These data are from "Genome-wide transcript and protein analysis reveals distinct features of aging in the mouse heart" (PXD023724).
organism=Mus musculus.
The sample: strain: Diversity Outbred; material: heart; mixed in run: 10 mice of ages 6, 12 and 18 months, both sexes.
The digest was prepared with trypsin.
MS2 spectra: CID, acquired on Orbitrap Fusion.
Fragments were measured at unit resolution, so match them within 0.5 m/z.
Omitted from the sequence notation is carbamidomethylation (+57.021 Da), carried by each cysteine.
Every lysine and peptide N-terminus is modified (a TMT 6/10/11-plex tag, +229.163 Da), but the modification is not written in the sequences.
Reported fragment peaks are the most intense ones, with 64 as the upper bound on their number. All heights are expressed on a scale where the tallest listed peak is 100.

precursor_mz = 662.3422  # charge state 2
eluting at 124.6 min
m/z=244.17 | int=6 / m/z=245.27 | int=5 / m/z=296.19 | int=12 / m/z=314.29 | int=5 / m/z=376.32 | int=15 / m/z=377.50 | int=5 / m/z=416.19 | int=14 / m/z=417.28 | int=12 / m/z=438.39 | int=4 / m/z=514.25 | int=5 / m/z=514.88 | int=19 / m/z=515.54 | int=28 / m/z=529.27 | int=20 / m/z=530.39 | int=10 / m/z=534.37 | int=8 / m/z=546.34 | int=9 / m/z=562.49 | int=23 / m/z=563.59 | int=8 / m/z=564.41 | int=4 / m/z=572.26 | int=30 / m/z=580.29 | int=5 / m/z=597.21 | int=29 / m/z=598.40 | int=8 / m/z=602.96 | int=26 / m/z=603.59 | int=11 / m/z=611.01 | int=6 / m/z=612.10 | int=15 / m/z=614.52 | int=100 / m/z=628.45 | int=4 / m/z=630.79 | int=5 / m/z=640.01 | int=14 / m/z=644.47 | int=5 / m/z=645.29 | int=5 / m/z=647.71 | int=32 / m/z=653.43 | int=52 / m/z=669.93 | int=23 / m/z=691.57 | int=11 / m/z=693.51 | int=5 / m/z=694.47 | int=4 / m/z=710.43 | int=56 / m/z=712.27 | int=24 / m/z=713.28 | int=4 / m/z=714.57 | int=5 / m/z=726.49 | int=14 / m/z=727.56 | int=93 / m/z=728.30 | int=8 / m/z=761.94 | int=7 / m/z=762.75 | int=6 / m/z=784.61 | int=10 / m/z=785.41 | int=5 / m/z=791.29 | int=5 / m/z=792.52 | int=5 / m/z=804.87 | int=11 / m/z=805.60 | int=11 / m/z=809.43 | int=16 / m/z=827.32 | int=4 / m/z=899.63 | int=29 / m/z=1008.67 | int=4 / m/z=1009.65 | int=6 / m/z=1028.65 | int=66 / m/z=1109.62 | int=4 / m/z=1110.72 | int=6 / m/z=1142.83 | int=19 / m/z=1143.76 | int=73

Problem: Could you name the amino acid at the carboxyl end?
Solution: Tyrosine, Y.

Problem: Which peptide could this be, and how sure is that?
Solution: WVVIGDENY [firm, 99%]

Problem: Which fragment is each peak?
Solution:
  296.19 y2+
  416.19 b1+
  515.54 b2+
  580.29 y5-NH3+
  597.21 y5+
  598.40 y5+ M+1
  614.52 b3+
  653.43 parent-H2O++
  710.43 y6+
  727.56 b4+
  784.61 b5+
  785.41 b5+ M+1
  792.52 y7-NH3+
  809.43 y7+
  899.63 b6+
  1028.65 b7+
  1142.83 b8+

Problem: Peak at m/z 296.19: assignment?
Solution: You are looking at y2+ at m/z 296.19, which corresponds to the last 2 residues (NY), charge 1+.

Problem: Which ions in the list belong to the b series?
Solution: b1, b2, b3, b4, b5, b6, b7 and b8.

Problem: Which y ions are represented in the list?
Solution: y2, y5, y6 and y7.